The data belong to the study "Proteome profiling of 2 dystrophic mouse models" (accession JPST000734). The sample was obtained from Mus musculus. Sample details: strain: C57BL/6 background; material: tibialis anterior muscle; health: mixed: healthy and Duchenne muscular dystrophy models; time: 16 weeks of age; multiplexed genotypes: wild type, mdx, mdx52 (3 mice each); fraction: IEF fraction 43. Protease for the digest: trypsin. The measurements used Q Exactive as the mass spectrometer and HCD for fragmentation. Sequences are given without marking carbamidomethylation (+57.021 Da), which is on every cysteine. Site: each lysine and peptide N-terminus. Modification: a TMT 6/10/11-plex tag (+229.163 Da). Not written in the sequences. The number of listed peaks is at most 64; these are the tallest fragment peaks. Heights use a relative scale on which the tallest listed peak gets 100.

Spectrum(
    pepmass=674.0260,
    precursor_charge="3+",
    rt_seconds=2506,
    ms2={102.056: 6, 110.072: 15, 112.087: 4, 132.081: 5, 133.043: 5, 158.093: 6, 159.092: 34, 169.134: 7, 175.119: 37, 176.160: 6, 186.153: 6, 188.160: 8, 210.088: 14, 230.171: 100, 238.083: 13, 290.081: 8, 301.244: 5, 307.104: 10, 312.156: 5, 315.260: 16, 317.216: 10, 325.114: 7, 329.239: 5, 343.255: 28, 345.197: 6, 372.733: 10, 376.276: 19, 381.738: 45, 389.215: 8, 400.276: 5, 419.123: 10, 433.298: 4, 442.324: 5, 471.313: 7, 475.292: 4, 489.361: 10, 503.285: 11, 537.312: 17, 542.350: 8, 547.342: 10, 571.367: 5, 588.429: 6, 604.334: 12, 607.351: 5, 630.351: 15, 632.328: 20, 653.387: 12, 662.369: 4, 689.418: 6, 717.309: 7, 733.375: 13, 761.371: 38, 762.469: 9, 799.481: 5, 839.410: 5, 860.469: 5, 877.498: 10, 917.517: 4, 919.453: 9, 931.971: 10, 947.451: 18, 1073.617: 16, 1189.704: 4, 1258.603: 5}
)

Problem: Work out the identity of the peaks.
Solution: 175.119 [y1], 317.216 [y3++], 762.469 [y4], 381.738 [y4++], 877.498 [y5], 1073.617 [y7], 537.312 [y7++], 630.351 [y8++], 839.410 [y11++], 343.255 [b1], 503.285 [b2], 632.328 [b3], 761.371 [b4], 947.451 [b5], 1258.603 [b8], 158.093 [y1-NH3], 372.733 [y4-H2O++], 860.469 [y5-NH3], 315.260 [a1], 475.292 [a2], 604.334 [a3], 733.375 [a4], 919.453 [a5], 290.081 [int(CE)], 312.156 [int(PVD)], 419.123 [int(CEE)], 102.056 [immonium E], 112.087 [immonium R-NH3], 133.043 [immonium C(cam)], 159.092 [immonium W], 230.171 [whole tag]

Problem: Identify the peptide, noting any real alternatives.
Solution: LCEEWPVDETKR, probability 99%
Another precursor seems to contribute: LVEIDNGK/2 at m/z 673.41, with 376.276 [y1], 433.298 [y2], 442.324 [b2], 547.342 [y3], 571.367 [b3], 662.369 [y4], 799.481 [b5]